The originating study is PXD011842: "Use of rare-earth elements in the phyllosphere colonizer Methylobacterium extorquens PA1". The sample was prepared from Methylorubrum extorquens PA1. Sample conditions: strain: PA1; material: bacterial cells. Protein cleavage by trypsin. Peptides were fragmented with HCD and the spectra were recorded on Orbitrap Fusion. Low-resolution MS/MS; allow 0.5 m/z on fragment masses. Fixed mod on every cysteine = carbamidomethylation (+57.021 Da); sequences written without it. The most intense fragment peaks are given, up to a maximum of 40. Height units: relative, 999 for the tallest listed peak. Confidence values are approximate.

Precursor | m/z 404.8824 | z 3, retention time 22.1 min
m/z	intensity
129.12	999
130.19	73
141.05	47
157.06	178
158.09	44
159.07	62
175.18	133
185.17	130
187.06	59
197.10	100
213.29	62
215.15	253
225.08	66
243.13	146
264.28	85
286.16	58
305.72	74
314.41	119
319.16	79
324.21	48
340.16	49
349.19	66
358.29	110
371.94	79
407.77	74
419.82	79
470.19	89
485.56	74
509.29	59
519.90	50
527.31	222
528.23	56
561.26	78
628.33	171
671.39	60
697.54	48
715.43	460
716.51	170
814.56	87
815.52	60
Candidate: GVELVSTGGTHR - very strong, 99%
Mods: none
Calculated monoisotopic mass: 1211.6258 Da
Bonds covered: 7 of 11
Protein match: Bifunctional purine biosynthesis protein PurH (purH, A0AAX3W8S3)
Location: 32-43
Neutral mass: 1211.625 Da
Labelled peaks:
175.18	y1
470.19	y4
527.31	y5
264.28	y5²⁺
628.33	y6
715.43	y7
358.29	y7²⁺
814.56	y8
407.77	y8²⁺
286.16	b3
509.29	y5-H2O
305.72	y6-H2O²⁺
349.19	y7-H2O²⁺
129.12	a2
157.06	b2 or y1-H2O
528.23	y5 M+1
716.51	y7 M+1